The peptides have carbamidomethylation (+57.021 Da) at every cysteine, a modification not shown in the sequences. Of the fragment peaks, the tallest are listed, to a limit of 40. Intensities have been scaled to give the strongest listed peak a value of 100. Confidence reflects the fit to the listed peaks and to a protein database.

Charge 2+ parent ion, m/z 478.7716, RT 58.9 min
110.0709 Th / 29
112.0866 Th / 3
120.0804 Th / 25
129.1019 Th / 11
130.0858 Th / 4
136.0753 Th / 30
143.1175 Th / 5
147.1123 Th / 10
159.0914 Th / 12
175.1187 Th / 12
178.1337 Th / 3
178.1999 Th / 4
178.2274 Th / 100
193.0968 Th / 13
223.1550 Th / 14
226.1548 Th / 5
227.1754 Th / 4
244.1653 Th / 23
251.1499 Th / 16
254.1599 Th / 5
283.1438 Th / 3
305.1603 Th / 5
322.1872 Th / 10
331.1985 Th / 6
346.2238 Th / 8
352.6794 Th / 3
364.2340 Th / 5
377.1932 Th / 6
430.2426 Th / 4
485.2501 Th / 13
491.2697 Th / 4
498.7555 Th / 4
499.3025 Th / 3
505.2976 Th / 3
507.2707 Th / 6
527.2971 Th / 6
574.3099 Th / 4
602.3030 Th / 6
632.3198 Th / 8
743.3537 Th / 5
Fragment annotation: 110.07: Imm-H, 129.10: y1-H2O, 130.09: y1-NH3, 136.08: Imm-Y, 147.11: y1, 159.09: Imm-W, 223.16: a2, 226.15: y2-H2O, 244.17: y2, 251.15: b2, 346.22: b3-H2O, 364.23: b3, 430.24: y3, 499.30: a4, 527.30: b4
Sequence: HLLYWPK
Estimated confidence: firm, 99%
Mods: none; Chemical formula: C49H69N11O9; Matched intensity: 41%; Observed mass: 955.529 Da; Stretches of unproven order: H1-L2

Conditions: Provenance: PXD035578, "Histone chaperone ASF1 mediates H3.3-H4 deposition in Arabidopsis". Derived from Arabidopsis thaliana. Sample details: strain: Col-0; method: IP-MS, 140 min gradient, Orbitrap. Proteins were digested with trypsin. Fragmentation: HCD.